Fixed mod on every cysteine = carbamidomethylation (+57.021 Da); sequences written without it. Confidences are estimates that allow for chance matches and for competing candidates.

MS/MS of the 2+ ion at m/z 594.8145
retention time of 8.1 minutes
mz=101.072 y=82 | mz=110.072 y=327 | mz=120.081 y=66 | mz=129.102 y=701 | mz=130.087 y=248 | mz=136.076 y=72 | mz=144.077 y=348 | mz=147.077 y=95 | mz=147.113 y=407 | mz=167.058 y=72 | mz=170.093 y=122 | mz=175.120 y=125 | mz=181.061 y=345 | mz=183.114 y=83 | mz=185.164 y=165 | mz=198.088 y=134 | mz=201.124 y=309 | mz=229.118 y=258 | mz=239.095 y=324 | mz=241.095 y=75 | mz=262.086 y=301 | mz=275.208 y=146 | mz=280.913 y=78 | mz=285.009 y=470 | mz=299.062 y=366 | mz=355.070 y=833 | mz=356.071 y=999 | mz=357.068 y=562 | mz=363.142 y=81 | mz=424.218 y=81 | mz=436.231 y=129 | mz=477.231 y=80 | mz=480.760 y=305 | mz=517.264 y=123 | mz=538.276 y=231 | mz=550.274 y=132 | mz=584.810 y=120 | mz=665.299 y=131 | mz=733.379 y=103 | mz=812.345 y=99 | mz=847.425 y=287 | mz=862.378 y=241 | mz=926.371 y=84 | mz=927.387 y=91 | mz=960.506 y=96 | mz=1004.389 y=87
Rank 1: LDINNTQDKK
Match confidence: 0.99
Other candidates: none in contention
Modifications: none
Calculated mass: 1187.6146 Da
Precursor mass error: -0.1 ppm
Backbone bonds with an ion: 6 of 9
Source protein: Elongation factor 1-gamma, putative (PF3D7_1338300, A0A5K1K967)
Residues: 378-387
Protein's organism: Plasmodium falciparum
Observed mass: 1187.614 Da
Explained peaks:
m/z 147.113: y1
m/z 275.208: y2
m/z 733.379: y6
m/z 847.425: y7
m/z 424.218: y7 2+
m/z 960.506: y8
m/z 480.760: y8 2+
m/z 538.276: y9 2+
m/z 229.118: b2
m/z 129.102: y1-H2O
m/z 130.087: y1-NH3
m/z 201.124: a2
m/z 101.072: imm(Q)

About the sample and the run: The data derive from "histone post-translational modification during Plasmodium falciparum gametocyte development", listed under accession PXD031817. The sample derives from Plasmodium falciparum 3D7. Experimental condition: strain: 3D7; material: gametocytes; extract: acid-extracted histones, in-gel digest. The digestion used trypsin. Mass spectrometer: Q Exactive Plus.